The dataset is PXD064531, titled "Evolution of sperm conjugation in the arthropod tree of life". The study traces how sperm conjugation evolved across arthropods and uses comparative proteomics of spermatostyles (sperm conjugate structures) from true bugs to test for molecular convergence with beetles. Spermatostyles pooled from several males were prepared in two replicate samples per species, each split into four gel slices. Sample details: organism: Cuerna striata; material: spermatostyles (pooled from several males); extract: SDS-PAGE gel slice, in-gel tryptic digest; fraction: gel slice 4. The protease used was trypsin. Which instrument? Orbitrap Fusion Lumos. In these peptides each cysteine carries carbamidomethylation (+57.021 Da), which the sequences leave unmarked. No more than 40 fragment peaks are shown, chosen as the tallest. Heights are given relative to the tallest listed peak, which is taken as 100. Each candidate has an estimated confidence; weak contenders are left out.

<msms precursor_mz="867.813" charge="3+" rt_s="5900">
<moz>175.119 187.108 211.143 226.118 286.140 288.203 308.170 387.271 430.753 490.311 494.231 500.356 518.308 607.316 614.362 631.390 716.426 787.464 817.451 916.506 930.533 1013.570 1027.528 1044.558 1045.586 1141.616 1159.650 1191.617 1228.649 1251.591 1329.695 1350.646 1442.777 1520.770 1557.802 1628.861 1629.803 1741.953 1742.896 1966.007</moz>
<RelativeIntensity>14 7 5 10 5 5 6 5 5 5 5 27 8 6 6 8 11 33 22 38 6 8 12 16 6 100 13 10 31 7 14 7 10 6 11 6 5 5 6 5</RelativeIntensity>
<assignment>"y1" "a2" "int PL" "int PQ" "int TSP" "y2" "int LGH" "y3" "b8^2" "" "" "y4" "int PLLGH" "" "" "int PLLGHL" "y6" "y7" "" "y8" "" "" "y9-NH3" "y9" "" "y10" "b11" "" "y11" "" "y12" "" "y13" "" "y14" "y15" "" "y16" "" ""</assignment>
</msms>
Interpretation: N(deam)VKPLLGHLADLTSPQEATDIVIR, 70% / something unlisted, 30%